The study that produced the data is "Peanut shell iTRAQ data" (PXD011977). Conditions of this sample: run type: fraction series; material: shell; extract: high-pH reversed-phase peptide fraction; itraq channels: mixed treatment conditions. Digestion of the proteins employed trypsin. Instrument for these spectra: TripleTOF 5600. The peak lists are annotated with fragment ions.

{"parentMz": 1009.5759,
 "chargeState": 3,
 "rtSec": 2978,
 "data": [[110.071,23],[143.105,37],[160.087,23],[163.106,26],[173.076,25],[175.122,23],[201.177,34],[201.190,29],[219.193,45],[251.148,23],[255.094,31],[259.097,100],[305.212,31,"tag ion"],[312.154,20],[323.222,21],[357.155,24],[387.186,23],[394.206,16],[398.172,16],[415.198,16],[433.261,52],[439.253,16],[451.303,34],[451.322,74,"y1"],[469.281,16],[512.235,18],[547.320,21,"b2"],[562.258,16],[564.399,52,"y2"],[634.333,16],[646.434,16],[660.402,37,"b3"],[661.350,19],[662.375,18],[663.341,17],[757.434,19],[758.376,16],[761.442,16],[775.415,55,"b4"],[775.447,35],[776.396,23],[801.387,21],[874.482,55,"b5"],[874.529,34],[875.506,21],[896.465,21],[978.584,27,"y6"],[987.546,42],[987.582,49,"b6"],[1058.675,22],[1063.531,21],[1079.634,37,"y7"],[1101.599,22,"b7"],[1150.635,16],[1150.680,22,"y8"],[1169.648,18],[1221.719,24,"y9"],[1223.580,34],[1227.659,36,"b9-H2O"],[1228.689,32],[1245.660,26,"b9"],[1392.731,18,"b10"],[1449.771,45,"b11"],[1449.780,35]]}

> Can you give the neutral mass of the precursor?
3025.706 Da = 3 × (m/z − 1.00728).

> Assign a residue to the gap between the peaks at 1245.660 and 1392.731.
Difference 147.071, in line with phenylalanine (F) (residue mass 147.068).

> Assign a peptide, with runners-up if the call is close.
(itraq8)-QNIDVLNSGFGVVASAATGDEILK(itraq8)
Estimated confidence: 0.99